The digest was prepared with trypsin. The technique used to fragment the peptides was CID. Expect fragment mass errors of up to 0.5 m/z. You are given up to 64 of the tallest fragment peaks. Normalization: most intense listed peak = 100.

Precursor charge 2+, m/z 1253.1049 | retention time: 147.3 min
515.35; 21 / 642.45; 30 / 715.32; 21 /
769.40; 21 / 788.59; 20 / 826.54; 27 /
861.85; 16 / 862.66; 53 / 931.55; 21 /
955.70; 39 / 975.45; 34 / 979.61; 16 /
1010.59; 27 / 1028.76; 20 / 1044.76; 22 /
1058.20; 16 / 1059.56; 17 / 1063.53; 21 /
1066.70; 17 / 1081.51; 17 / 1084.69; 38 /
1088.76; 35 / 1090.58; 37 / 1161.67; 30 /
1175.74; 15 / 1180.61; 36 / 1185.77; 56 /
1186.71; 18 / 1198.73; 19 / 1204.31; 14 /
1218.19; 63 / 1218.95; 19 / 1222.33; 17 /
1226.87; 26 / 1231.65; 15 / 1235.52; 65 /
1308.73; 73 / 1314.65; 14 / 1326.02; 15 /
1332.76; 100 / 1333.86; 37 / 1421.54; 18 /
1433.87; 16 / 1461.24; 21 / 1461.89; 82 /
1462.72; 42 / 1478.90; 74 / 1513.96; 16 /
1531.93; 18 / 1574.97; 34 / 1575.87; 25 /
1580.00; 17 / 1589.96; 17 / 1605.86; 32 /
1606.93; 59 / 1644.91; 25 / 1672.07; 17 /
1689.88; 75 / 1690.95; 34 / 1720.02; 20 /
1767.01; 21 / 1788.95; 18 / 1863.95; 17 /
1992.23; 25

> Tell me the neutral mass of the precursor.
2504.195 Da. Working: subtract the proton mass 1.00728 from the m/z, then multiply by 2.

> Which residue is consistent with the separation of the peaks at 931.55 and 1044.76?
Gap: 113.21 | Match: leucine or isoleucine (L/I) | Residue mass: 113.08

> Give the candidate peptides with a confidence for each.
MLELDDVDLEFTEEALSAISEK(+8) (prob. 99%)

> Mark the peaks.
- 642.45: y6
- 826.54: y8
- 931.55: b8
- 955.70: y9
- 1044.76: b9
- 1066.70: y10-H2O or y19++
- 1084.69: y10
- 1185.77: y11
- 1186.71: y11 isotope
- 1332.76: y12
- 1333.86: y12 isotope
- 1461.89: y13
- 1462.72: y13 isotope
- 1574.97: y14
- 1575.87: y14 isotope
- 1689.88: y15
- 1690.95: y15 isotope
- 1788.95: y16
- 1863.95: b16

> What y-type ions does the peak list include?
y6, y8, y9, y10, y11, y12, y13, y14, y15 and y16.

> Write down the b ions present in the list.
b8, b9 and b16.